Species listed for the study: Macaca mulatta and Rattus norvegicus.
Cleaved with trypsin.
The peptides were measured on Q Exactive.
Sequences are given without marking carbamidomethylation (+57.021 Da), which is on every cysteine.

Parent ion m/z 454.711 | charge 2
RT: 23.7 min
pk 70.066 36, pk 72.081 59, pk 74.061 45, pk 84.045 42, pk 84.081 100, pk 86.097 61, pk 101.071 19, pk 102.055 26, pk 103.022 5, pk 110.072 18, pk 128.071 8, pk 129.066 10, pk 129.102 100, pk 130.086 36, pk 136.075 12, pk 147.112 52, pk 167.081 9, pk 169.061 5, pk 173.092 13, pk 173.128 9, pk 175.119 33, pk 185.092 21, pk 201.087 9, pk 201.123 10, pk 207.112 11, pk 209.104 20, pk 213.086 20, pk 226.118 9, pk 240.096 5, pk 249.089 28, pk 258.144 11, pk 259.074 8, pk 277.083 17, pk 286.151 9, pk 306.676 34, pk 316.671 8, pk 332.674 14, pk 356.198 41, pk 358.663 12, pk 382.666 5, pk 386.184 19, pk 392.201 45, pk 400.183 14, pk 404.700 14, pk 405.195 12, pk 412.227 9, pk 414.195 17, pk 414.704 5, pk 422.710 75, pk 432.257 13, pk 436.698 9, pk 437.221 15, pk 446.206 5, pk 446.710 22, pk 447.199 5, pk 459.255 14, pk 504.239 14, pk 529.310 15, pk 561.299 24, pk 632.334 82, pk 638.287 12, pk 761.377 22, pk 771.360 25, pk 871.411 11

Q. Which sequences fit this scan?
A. {"M[+15.9949]EAEREK": "near certain"}

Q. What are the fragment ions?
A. imm(E-H2O) (84.045) | imm(K-NH3) (84.081) | imm(E) (102.055) | y(1)-H2O+ (129.102) | y(1)-NH3+ (130.086) | y(1)+ (147.112) | b(2)-CH4SO+ (213.086) | a(2)+ (249.089) | y(2)-H2O+ (258.144) | b(2)-H2O+ (259.074) | b(2)+ (277.083) | y(5)++ (316.671) | prec-CH4SO++ (422.710) | y(3)+ (432.257) | y(4)+ (561.299) | y(5)+ (632.334) | y(6)+ (761.377)

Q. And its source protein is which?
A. Complexin-2 (Cplx2, P84087, Rattus norvegicus), residues 55 to 61.